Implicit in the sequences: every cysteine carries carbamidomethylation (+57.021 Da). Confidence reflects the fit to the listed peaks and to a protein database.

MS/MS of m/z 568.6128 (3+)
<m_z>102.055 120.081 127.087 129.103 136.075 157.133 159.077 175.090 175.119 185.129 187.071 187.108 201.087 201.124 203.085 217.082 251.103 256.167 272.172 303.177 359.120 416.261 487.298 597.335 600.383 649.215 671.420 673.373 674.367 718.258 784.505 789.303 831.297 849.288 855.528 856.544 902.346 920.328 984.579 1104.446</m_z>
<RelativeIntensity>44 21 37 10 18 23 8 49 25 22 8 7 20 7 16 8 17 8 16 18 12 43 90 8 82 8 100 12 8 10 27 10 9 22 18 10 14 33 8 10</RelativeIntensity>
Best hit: AMDTDDAEALALALQR
Reliability: 99%
Mods: none
Theoretical neutral mass: 1702.8196 Da
Mass error: -1.8 ppm
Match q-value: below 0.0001
Stretches of unproven order: A1-M2, D3-D6
Fragment assignments: E immonium 102.055, internal AL-CO 157.133, internal DA-CO 159.077, a2 175.090, y1 175.119, internal AL 185.129, internal DA 187.071, internal AE 201.087, b2 203.085, internal DT 217.082, internal ALA 256.167, y2 303.177, y3 416.261, y4 487.298, y5 600.383, b6 649.215, y6 671.420, y7 784.505, b8 849.288, b9 920.328, y9 984.579, b11 1104.446

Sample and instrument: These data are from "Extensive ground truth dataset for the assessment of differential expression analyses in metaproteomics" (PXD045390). Peptides were generated by digestion with trypsin. MS instrument: Orbitrap Exploris 480 | fragmentation: HCD.